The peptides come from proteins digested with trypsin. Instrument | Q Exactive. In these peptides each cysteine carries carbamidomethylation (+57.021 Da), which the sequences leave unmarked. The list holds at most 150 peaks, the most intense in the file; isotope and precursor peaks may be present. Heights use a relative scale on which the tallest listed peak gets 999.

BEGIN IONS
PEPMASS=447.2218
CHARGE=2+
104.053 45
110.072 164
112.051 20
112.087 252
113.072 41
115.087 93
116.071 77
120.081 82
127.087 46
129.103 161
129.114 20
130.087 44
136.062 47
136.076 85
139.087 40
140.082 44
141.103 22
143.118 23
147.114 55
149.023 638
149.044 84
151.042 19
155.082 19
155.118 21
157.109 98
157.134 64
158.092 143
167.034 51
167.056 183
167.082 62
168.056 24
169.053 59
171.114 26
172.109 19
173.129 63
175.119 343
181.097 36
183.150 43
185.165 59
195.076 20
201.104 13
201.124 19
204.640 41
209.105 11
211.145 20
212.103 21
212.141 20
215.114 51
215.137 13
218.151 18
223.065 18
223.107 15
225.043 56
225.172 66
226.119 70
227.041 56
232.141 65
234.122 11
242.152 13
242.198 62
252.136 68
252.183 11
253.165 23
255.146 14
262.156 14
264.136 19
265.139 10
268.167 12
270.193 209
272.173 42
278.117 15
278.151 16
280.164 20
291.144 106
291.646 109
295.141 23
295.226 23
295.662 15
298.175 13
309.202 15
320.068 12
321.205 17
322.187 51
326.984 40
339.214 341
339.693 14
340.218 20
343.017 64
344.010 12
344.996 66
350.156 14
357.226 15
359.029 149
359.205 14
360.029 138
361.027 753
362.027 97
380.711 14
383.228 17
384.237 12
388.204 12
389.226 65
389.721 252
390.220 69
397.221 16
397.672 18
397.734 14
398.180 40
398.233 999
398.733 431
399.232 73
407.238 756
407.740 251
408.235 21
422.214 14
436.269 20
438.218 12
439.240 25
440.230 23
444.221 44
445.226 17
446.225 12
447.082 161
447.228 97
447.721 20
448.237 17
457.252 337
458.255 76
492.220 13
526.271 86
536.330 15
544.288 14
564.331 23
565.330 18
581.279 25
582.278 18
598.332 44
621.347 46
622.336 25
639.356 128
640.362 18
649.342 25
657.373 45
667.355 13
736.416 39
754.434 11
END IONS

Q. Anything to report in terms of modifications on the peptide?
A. Yes, this peptide carries phosphorylation on S3.

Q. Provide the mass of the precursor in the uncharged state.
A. In daltons, 892.429, from (m/z − 1.00728) × 2.

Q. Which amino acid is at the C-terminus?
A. R = arginine.

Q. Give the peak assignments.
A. 175.119 (y1 +R), 232.141 (y2 +G), 457.252 (y4 +PQ), 270.193 (b2 +RL), 157.109 (y1-H2O), 158.092 (y1-NH3), 215.114 (y2-NH3), 439.240 (y4-H2O), 440.230 (y4-NH3), 526.271 (y5-H3PO4), 639.356 (y6-H3PO4), 252.183 (b2-H2O), 253.165 (b2-NH3), 339.214 (b3-H3PO4), 436.269 (b4-H3PO4), 564.331 (b5-H3PO4), 621.347 (b6-H3PO4), 129.114 (a1), 242.198 (a2), 398.233 (parent-H3PO4²⁺), 438.218 (parent-H2O²⁺), 112.087 (R-NH3 immonium), 340.218 (b3-H3PO4 iso1), 398.733 (parent-H3PO4²⁺ iso1), 399.232 (parent-H3PO4²⁺ iso2), 458.255 (y4 iso1), 565.330 (b5-H3PO4 iso1), 640.362 (y6-H3PO4 iso1)

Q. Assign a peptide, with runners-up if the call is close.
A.
  RLS[Phospho]PQGR (confidence 90%)